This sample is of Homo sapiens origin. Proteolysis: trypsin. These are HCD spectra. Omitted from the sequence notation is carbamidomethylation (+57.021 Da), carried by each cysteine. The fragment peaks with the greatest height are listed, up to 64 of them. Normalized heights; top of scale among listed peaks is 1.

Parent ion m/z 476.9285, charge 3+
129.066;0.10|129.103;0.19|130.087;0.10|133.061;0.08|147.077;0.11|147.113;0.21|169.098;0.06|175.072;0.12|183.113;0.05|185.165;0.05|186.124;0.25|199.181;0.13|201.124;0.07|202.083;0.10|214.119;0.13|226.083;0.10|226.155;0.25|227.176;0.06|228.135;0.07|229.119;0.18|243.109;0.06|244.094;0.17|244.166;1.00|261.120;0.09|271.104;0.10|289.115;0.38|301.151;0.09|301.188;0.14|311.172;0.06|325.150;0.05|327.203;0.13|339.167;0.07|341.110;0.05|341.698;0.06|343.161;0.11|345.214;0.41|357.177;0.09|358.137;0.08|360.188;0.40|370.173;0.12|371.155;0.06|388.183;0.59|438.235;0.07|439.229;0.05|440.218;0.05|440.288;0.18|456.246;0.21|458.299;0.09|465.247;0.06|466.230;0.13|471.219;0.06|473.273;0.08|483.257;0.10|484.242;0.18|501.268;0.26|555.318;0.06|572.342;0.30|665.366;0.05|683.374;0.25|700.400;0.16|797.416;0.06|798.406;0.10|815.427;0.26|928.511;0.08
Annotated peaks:
  244.166 y2
  388.183 b4
  345.214 y3
  360.188 a4
  289.115 b3
  572.342 y5
  815.427 y7
  501.268 b5
  226.155 y2-H2O
  683.374 y6-NH3
  186.124 internal NV-CO
  147.113 y1
  456.246 y8-NH3²⁺
  129.103 y1-H2O
  440.288 y4-H2O
  229.119 internal LD
  484.242 b5-NH3
  244.094 internal DQ
  700.400 y6
  199.181 internal LL-CO
  327.203 y3-H2O
  214.119 internal NV
  370.173 b4-H2O
  175.072 b2
  147.077 a2
  483.257 b5-H2O
  130.087 y1-NH3
  202.083 internal SN
  271.104 b3-H2O
  798.406 y7-NH3
  301.151 internal SNV
  261.120 a3
  458.299 y4
  357.177 internal LDQ
  473.273 a5
  928.511 y8
  358.137 internal DQN
  228.135 internal NL
  201.124 internal LD-CO
  227.176 internal LL
  341.698 y6-H2O²⁺
  471.219 internal LDQN
  555.318 y5-NH3
  371.155 b4-NH3
  243.109 internal QN
  797.416 y7-H2O
Putative IDs: {"SSNVLLDQNLTPK": 0.99}
Modifications: none; Calculated monoisotopic mass: 1427.7620 Da; Backbone bonds with an ion: 11 of 12; Protein match: Interleukin-1 receptor-associated kinase-like 2 (IRAK2, O43187); Organism: Homo sapiens; Order not shown by the fragments: none